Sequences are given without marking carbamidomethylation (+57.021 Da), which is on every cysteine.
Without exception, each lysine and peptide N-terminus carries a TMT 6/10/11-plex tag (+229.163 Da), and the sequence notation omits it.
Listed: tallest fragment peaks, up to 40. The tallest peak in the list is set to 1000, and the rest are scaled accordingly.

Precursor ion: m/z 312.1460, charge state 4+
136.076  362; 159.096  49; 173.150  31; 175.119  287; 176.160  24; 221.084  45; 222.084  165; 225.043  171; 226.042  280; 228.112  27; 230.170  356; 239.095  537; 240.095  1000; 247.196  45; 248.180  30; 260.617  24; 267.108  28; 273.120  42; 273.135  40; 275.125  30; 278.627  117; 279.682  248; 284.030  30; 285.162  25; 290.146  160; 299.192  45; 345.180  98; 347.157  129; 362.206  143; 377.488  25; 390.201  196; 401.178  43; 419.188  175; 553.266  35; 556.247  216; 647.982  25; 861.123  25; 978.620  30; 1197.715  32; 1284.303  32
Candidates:
1. CYHHEDR (99%)
Chemical formula: C49[13C]4H77N16[15N]O16S | Calculated monoisotopic mass: 1244.5559 Da | Error: -0.8 ppm | Explained intensity: 42% | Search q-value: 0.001 | Observed mass: 1244.555 Da | Order not shown by the fragments: none
Peaks accounted for: 136.076 = immonium Y | 175.119 = y1+ | 230.170 = whole tag | 273.120 = y2-NH3+ | 278.627 = y4++ | 290.146 = y2+ | 347.157 = y5++ | 362.206 = a1+ | 390.201 = b1+ | 401.178 = y3-H2O+ | 419.188 = y3+ | 553.266 = b2+ | 556.247 = y4+

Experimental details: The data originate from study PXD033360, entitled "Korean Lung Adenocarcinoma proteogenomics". This sample is of Homo sapiens origin. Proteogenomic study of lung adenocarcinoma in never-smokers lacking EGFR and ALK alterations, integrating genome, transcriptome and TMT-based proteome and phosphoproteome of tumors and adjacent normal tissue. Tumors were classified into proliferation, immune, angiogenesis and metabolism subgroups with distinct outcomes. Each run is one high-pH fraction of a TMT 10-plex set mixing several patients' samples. The sample was digested using trypsin. Acquired on Q Exactive with HCD.